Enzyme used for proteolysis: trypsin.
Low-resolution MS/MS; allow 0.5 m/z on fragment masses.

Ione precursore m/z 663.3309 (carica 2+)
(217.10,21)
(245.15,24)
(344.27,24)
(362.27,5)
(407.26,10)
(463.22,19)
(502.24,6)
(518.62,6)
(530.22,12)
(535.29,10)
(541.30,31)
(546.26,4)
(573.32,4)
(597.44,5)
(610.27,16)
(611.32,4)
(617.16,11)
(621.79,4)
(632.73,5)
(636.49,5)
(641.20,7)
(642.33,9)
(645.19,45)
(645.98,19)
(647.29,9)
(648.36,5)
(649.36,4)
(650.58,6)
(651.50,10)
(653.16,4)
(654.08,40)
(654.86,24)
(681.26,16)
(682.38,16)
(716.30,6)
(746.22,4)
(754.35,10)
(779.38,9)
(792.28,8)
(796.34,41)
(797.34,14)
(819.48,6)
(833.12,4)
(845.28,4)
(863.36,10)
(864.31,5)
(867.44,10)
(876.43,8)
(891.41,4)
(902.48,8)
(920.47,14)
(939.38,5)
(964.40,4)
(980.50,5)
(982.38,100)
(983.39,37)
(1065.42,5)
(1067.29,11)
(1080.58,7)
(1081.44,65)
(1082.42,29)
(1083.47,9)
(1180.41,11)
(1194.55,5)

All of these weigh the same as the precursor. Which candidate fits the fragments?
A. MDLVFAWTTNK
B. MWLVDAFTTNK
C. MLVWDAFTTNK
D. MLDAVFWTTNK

Option C: MLVWDAFTTNK.

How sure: secure, 99%
Explained peaks:
982.38: y8
1081.44: y9
645.19: b5
796.34: y7
654.08: p-H2O++
983.39: y8 isotope
541.30: y9++
1082.42: y9 isotope
344.27: b3
245.15: b2
217.10: a2
463.22: y4
610.27: y5
681.26: y6
797.34: y7 isotope
530.22: b4
863.36: b7
779.38: y7-NH3
502.24: a4
716.30: b6
864.31: b7 isotope
362.27: y3
1194.55: y10
1065.42: b9
611.32: y5 isotope
845.28: b7-H2O